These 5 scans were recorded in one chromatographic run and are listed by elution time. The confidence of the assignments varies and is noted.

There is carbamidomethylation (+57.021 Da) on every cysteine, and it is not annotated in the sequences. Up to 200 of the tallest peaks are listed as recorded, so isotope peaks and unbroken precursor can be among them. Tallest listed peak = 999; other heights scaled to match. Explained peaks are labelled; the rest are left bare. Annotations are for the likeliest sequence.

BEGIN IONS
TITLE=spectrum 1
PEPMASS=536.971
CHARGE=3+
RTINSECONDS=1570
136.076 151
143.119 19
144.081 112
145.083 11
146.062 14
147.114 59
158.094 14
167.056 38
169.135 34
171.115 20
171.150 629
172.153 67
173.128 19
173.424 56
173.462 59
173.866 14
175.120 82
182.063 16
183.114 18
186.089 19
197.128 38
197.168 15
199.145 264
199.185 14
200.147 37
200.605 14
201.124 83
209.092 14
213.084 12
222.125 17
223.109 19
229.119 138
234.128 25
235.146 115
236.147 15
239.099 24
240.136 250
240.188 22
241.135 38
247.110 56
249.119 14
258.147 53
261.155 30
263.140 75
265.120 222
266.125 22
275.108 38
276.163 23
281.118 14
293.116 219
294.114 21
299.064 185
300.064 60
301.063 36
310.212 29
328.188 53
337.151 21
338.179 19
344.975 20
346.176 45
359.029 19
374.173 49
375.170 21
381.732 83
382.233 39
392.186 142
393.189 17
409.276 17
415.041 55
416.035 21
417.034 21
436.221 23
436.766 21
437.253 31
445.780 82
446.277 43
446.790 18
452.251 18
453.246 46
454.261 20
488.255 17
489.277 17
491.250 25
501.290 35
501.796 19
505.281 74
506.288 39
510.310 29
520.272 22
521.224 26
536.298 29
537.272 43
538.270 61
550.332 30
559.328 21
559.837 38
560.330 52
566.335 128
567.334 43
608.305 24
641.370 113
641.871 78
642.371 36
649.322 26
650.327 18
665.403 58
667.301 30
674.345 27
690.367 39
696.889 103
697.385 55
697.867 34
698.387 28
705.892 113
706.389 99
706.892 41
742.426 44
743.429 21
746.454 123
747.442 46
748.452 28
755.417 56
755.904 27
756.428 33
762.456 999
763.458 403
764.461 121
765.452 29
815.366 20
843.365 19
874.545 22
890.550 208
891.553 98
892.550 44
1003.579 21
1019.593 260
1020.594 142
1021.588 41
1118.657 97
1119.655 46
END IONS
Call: no reliable match

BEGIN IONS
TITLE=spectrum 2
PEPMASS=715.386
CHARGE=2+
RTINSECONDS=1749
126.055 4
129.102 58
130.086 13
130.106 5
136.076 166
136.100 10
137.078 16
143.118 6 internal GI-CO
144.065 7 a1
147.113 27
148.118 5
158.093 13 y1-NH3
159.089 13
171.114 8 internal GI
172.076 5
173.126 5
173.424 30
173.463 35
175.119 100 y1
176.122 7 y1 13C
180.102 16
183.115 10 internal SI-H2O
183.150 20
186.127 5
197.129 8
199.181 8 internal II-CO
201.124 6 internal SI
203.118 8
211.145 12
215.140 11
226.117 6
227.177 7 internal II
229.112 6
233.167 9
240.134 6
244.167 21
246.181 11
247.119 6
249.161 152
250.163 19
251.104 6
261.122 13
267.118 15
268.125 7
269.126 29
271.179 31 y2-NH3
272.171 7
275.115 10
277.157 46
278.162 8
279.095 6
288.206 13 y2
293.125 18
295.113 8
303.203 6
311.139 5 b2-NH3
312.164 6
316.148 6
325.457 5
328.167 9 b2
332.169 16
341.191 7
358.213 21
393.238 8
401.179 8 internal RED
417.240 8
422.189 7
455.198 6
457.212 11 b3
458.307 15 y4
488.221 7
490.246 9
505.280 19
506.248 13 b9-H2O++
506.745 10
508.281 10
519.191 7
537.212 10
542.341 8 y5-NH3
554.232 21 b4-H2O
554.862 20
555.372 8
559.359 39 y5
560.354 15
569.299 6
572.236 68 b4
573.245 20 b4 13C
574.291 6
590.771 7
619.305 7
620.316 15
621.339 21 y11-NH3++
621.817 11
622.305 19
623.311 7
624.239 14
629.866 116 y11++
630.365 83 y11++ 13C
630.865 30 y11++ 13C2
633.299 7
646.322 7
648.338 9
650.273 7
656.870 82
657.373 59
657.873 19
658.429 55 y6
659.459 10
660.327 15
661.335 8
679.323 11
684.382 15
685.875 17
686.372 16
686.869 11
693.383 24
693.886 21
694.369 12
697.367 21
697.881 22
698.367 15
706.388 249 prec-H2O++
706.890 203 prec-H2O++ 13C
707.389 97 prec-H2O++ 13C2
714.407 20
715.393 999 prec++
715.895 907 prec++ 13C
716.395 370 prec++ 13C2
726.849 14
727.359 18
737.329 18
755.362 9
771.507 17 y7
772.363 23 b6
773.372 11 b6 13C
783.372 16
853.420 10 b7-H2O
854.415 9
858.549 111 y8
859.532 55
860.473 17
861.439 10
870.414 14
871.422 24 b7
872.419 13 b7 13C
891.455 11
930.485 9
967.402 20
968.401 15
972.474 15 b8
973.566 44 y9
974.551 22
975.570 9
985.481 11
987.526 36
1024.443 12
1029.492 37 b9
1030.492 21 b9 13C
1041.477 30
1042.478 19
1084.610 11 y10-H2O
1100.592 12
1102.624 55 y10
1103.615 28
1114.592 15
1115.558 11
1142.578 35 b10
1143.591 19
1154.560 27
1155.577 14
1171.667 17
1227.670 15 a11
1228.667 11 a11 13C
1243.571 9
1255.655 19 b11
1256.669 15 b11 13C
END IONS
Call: (ac)-EREDSIVTGIIR (low, 55%)

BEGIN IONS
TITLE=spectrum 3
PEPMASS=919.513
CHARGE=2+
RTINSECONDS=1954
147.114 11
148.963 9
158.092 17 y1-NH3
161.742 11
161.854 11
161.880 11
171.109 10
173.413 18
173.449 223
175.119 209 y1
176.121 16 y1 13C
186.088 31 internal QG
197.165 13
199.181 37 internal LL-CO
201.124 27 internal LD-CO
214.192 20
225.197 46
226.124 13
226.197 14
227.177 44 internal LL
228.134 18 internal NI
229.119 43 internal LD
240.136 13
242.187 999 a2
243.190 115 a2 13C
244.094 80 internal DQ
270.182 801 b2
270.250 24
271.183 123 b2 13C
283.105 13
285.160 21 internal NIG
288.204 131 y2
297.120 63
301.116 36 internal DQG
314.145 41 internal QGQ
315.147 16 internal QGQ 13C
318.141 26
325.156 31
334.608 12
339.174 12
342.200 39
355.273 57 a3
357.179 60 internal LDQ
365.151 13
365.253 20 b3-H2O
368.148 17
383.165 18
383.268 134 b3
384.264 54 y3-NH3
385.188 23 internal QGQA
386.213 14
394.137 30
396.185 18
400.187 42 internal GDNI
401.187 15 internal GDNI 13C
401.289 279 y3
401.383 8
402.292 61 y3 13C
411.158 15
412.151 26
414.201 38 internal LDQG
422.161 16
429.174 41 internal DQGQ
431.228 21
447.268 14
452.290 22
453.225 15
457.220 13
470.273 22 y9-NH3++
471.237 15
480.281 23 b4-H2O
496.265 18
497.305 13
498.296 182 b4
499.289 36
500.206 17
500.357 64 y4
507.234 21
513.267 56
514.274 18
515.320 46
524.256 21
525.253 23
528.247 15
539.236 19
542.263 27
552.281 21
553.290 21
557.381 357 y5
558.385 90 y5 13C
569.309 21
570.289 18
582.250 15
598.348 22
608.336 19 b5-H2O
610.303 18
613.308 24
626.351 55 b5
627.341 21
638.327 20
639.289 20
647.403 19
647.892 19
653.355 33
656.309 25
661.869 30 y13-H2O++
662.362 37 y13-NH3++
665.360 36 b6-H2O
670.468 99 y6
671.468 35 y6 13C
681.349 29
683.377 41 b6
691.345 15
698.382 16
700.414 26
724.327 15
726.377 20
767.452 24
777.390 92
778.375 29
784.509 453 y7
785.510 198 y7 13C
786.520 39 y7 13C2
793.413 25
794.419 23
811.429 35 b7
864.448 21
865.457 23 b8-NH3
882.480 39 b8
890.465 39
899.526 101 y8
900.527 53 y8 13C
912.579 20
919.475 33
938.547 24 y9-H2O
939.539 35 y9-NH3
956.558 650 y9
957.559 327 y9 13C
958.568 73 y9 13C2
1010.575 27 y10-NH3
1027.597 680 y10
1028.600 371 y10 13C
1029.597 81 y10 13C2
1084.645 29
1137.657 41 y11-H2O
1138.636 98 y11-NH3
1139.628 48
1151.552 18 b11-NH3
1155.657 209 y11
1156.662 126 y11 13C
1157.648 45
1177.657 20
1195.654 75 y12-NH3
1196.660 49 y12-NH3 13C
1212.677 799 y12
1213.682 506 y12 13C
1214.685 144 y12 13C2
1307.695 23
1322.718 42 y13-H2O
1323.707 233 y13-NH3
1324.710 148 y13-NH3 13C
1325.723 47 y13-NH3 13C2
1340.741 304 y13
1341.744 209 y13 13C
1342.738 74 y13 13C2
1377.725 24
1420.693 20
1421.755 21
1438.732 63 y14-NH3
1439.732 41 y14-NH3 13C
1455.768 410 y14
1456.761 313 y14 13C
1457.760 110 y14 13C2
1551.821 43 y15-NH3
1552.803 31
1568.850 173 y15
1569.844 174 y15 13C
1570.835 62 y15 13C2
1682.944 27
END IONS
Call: K(fo)LLDQGQAGDNIGVLLR (fairly high, 90%)
Mods: formylation on K1

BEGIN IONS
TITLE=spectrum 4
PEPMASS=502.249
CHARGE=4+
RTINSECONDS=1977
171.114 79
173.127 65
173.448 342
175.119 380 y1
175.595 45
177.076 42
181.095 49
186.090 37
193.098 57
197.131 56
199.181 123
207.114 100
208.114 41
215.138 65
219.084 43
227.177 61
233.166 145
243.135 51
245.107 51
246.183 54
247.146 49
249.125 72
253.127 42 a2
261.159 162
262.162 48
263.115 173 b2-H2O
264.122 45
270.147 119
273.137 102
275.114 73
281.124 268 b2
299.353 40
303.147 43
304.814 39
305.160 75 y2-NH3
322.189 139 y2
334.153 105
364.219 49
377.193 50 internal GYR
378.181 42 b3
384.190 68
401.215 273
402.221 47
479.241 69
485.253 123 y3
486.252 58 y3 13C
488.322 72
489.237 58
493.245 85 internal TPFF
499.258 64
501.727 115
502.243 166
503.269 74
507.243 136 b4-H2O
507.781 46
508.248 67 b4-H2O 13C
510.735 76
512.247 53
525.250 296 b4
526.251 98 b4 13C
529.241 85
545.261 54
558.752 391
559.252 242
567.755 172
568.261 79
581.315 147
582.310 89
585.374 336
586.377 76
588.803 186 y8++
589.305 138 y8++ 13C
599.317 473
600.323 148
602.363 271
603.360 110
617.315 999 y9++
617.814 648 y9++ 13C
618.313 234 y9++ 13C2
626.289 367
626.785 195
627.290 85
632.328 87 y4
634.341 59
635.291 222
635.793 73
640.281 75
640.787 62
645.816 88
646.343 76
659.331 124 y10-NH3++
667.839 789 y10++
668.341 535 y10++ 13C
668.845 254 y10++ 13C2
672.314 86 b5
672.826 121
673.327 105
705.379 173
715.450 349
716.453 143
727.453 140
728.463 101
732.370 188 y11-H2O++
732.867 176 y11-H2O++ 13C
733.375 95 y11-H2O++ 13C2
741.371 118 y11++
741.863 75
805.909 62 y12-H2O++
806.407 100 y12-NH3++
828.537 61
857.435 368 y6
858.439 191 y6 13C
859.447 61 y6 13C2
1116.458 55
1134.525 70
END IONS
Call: (ac)-HTPFFTGYRPQFYFR (fairly high, 85%)
Mods: acetylation on the N-terminus

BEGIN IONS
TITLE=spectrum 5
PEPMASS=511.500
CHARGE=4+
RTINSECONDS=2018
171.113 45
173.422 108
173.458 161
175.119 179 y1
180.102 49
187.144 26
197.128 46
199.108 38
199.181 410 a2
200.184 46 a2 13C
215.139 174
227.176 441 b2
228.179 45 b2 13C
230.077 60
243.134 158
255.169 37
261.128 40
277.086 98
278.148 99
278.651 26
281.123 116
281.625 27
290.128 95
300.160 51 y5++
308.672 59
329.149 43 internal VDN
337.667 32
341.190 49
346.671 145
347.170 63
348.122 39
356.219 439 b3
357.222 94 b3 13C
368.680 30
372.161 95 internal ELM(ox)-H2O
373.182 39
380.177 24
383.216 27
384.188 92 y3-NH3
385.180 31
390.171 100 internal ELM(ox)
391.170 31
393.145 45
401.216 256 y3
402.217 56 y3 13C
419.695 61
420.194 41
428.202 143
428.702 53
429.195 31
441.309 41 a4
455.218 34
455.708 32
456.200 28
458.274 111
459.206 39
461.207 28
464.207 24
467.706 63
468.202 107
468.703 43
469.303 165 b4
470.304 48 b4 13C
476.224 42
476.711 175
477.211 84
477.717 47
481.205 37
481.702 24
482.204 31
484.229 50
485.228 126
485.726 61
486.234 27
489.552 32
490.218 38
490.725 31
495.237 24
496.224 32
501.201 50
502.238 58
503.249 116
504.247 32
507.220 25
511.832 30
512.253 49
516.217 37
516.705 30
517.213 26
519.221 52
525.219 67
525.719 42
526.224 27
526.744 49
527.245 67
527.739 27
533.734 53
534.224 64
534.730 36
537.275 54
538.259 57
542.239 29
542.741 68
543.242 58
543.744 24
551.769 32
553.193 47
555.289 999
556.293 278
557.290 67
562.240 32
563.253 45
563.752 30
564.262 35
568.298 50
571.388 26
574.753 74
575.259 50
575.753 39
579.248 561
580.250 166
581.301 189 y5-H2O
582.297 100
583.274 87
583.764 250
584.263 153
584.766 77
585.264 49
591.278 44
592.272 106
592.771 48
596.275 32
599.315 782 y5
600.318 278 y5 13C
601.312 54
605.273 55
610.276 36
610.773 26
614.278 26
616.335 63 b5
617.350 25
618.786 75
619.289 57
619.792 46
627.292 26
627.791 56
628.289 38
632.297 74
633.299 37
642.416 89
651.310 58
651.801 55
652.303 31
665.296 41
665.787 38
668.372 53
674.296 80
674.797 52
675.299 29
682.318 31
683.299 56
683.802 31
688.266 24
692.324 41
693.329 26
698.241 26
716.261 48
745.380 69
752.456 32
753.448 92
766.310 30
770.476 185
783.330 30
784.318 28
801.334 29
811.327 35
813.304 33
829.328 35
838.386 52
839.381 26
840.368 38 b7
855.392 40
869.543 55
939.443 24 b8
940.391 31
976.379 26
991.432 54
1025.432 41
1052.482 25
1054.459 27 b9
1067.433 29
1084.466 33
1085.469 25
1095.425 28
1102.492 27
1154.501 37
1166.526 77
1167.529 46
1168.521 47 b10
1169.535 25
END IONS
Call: ILELM(ox)EAVDNYIPTPER, carrying an aluminium ion in place of three protons (+23.958 Da) at an undetermined site (fairly high, 90%)

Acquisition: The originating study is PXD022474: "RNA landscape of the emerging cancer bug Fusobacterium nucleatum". The sample originates from Fusobacterium nucleatum subsp. nucleatum ATCC 23726. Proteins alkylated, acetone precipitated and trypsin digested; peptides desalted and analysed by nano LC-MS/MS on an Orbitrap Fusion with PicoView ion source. Sample conditions: strain: ATCC 23726. Protease used: trypsin. Instrument and fragmentation method: Orbitrap Fusion, HCD.